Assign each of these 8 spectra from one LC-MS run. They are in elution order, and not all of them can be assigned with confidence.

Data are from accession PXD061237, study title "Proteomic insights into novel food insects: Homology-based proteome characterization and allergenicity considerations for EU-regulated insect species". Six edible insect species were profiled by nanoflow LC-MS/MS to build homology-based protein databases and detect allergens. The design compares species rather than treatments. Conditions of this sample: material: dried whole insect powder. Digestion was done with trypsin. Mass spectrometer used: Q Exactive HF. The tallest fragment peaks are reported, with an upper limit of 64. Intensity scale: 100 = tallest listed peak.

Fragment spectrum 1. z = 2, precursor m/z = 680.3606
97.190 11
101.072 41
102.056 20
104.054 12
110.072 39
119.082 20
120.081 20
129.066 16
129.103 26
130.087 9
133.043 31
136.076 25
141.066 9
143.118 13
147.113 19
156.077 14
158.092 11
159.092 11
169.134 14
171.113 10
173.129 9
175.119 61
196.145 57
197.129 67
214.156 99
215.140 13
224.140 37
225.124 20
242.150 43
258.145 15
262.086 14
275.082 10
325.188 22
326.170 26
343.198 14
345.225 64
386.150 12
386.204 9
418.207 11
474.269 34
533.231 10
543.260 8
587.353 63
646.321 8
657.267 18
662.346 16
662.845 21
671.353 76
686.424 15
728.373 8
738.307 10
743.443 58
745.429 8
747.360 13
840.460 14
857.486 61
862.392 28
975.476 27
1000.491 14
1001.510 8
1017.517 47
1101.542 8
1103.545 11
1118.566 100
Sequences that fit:
  QLTC[Carbamidomethyl]NGVLEGIR, probability 99%
Molecular formula: C56H98N18O19S
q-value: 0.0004
Assigned peaks: a1 at 101.072; imm(E) at 102.056; imm(C(cam)) at 133.043; int(GI-CO) at 143.118; y1-NH3 at 158.092; int(GI) at 171.113; y1 at 175.119; int(LT-H2O) at 197.129; a2 at 214.156; int(LT) at 215.140; b2-H2O at 224.140; b2-NH3 at 225.124; b2 at 242.150; int(TC[Carbamidomethyl]) at 262.086; int(C[Carbamidomethyl]N) at 275.082; b3-H2O at 325.188; b3-NH3 at 326.170; b3 at 343.198; y3 at 345.225; y4 at 474.269; y5 at 587.353; b6-NH3 at 657.267; parent-H2O²⁺ at 671.353; y6 at 686.424; y7 at 743.443; y8-NH3 at 840.460; y8 at 857.486; y9-NH3 at 1000.491; y9 at 1017.517; y10-NH3 at 1101.542; y10 at 1118.566

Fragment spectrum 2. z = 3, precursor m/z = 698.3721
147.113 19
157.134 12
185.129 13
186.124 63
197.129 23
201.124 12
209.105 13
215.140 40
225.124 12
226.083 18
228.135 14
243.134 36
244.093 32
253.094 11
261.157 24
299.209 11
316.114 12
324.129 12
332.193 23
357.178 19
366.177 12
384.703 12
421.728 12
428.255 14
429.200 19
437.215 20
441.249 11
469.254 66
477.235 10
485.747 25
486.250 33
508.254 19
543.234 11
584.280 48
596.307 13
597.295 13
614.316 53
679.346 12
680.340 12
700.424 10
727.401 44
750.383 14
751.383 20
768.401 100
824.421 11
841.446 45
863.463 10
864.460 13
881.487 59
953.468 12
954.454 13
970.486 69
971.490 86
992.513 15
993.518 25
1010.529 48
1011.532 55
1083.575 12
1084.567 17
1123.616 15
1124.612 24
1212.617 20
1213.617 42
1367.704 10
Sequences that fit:
  [Carbamidomethyl]-KLEADINELEIALDHANK, probability 85%
  K[Carbamidomethyl]LEADINELEIALDHANK, probability 5%
Too few site-determining ions to place the modification firmly.
Molecular formula: C90H149N25O32
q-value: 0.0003
Assigned peaks under the best match: y1 at 147.113; int(IA-CO) at 157.134; int(IA) at 185.129; b1 at 186.124; int(HA) at 209.105; int(LE-CO) at 215.140; int(LE-H2O) at 225.124; int(NE-H2O) at 226.083; int(IN) at 228.135; int(LE) at 243.134; int(NE) at 244.093; int(DH) at 253.094; y2 at 261.157; b2 at 299.209; int(EAD) at 316.114; int(DHA) at 324.129; y3 at 332.193; int(INE) at 357.178; int(LDH) at 366.177; y7²⁺ at 384.703; b3 at 428.255; int(LEAD) at 429.200; int(ALDH) at 437.215; y8²⁺ at 441.249; y4 at 469.254; b8-NH3²⁺ at 477.235; b8²⁺ at 485.747; y5 at 584.280; b5-H2O at 596.307; b5-NH3 at 597.295; b5 at 614.316; y6-NH3 at 680.340; b6 at 727.401; y7-NH3 at 751.383; y7 at 768.401; b7-NH3 at 824.421; b7 at 841.446; y8-NH3 at 864.460; y8 at 881.487; b8-NH3 at 953.468; b8 at 970.486; y9-H2O at 992.513; y9 at 1010.529; y9 13C at 1011.532; b9 at 1083.575; y10 at 1123.616; b10 at 1212.617

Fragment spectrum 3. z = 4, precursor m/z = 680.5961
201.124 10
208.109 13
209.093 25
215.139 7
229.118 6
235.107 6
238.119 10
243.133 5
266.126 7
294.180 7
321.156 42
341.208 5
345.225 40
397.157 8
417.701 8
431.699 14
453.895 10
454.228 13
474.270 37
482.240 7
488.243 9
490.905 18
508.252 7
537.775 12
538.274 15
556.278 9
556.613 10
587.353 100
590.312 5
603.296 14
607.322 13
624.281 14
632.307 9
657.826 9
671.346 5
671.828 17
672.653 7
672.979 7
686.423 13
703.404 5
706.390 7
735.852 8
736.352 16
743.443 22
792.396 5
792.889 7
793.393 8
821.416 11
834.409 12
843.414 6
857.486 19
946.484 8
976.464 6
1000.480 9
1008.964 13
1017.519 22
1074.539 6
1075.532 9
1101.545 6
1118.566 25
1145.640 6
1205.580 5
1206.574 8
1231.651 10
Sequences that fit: unknown

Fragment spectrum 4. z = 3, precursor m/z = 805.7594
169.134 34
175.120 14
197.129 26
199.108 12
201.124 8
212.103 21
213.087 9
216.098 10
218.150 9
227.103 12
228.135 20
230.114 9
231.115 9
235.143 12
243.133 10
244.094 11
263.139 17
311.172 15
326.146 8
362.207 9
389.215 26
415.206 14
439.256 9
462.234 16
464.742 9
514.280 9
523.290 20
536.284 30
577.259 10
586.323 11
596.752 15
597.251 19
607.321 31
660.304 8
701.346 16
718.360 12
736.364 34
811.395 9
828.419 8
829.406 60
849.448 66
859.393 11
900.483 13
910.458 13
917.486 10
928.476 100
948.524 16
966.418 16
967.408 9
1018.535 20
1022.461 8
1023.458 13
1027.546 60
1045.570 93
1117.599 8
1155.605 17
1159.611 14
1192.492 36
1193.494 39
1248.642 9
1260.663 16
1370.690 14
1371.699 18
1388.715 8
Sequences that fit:
  [Carbamidomethyl]-KGTLEDQVVQTNPVLEAFGNAK, probability 65%
Assigned peaks: int(PV-CO) at 169.134; int(PV) at 197.129; y2-NH3 at 201.124; int(NP) at 212.103; int(TN) at 216.098; y2 at 218.150; int(QV) at 228.135; int(QT) at 230.114; int(LE) at 243.133; int(DQ) at 244.094; int(NPV) at 311.172; y4 at 389.215; b7²⁺ at 415.206; int(PVLE) at 439.256; b8²⁺ at 464.742; b9²⁺ at 514.280; y10²⁺ at 523.290; y5 at 536.284; b5 at 586.323; y6 at 607.321; b6 at 701.346; y7-H2O at 718.360; y7 at 736.364; b7-H2O at 811.395; b7 at 829.406; y8 at 849.448; a8 at 900.483; b8-H2O at 910.458; b8 at 928.476; y9 at 948.524; b9 at 1027.546; y10 at 1045.570; b10 at 1155.605; y11 at 1159.611; y12 at 1260.663; b12 at 1370.690; y13-NH3 at 1371.699; y13 at 1388.715

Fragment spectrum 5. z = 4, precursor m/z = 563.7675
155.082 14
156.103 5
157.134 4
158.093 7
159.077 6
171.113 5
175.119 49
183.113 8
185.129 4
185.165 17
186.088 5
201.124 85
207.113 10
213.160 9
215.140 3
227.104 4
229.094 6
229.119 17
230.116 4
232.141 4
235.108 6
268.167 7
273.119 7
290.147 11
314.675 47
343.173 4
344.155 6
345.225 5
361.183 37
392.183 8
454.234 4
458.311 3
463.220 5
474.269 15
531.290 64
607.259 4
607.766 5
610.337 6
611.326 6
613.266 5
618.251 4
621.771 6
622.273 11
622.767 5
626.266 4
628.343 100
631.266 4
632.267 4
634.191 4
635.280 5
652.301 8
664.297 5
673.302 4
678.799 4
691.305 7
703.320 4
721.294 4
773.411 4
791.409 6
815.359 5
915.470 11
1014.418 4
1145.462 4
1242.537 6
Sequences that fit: no confident match

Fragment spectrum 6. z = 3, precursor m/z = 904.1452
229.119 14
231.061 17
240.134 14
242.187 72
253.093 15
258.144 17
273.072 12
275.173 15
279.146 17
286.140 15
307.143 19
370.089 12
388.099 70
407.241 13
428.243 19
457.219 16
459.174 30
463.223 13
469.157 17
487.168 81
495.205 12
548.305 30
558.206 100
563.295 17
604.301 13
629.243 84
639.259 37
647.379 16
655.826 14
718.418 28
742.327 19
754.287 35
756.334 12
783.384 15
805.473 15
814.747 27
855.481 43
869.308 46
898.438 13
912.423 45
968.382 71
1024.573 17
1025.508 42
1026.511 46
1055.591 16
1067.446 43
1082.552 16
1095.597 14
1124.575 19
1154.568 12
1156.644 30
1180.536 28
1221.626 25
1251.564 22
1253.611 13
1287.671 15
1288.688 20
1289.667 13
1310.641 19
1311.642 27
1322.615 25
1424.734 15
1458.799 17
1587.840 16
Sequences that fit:
  VIH[Carbamidomethyl]DNFEIVEGLMTTVHAVTATQK, probability 50%
  [Carbamidomethyl]-VIHDNFEIVEGLMTTVHAVTATQK, probability 15%
Too few site-determining ions to place the modification firmly.
Assigned peaks under the best match: y2-NH3 at 258.144; y2 at 275.173; int(VEG) at 286.140; b3 at 407.241; y8²⁺ at 428.243; y5 at 548.305; y6 at 647.379; b11²⁺ at 655.826; y7 at 718.418; b6 at 783.384; y8 at 855.481; b7 at 912.423; b8 at 1025.508; b8 13C at 1026.511; y10 at 1055.591; b9 at 1124.575; y11 at 1156.644; b10 at 1253.611; y12 at 1287.671; b11 at 1310.641; b11 13C at 1311.642

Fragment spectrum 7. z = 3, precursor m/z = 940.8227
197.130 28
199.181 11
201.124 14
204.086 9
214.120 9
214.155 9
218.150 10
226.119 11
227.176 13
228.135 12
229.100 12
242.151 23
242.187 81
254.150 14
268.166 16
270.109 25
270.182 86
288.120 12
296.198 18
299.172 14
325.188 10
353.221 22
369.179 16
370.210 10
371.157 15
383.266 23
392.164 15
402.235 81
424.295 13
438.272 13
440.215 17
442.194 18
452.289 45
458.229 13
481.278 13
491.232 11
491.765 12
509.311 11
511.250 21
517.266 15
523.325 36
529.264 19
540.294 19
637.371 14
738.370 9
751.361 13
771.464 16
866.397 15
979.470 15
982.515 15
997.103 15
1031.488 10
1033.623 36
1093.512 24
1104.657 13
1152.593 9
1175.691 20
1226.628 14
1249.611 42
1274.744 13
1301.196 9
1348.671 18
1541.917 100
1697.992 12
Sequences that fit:
  [Carbamidomethyl]-VIISAPSADAPMYVVGVNLDAYDPSAK, probability 40%
Assigned peaks: int(II-CO) at 199.181; y2-NH3 at 201.124; int(VN) at 214.120; y2 at 218.150; int(II) at 227.176; int(NL) at 228.135; int(PM) at 229.100; a2 at 242.187; b2 at 270.182; int(VGVN) at 370.210; int(PSAD) at 371.157; b3 at 383.266; int(PMY) at 392.164; y4 at 402.235; int(PSADA) at 442.194; b4-H2O at 452.289; int(PMYV) at 491.232; y5 at 517.266; b5-H2O at 523.325; y7 at 751.361; y8 at 866.397; y9 at 979.470; b10 at 982.515; y10 at 1093.512; y12 at 1249.611; y13 at 1348.671

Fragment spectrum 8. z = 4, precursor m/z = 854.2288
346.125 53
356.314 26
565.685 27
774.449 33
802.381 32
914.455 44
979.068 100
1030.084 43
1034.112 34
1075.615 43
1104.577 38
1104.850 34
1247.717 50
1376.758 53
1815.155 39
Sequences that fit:
  SEEVQDLLLLDVTPLSLGIETAGGVMTTLIKR as its M+2 isotope, probability 60%
Assigned peaks: b3 at 346.125; b8 at 914.455; y19²⁺ at 979.068; y10 at 1075.615; y12 at 1247.717; y13 at 1376.758